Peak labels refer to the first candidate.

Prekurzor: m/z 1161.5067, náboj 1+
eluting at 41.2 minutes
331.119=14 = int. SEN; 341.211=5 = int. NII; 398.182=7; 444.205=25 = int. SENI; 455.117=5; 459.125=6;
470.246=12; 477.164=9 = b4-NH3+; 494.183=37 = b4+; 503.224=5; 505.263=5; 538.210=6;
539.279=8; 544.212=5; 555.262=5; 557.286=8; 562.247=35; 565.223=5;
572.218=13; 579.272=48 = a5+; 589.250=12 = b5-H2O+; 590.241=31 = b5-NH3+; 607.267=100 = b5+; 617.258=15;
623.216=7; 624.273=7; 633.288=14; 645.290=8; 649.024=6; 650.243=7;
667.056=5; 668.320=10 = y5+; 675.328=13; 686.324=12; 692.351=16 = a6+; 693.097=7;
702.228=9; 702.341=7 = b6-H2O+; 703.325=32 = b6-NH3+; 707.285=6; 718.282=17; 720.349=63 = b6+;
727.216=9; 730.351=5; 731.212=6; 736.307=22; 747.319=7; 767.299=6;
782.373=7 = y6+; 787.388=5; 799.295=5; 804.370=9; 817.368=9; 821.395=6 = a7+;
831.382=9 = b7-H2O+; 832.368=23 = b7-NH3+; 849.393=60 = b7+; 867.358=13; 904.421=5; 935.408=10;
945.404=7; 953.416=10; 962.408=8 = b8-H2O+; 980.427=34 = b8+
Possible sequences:
  YSENIIEMY (prob. 0.99)
Modified residues: none; Calculated mass: 1160.5060 Da; Error: -5.6 ppm; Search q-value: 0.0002; Source protein: Myosin-10 (MYH10, P35580); Order not fixed by the main ion series: Y1-E3

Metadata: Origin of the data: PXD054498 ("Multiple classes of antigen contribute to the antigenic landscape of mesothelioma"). The sample under study is from Homo sapiens. The sample: material: pleural effusion cells; clinical group: epithelioid malignant pleural mesothelioma; extract: HLA class I peptides (W6/32 immunoprecipitation). No enzymatic digestion preceded the measurement of these peptides. Instrument used: Bruker Daltonics timsTOF series.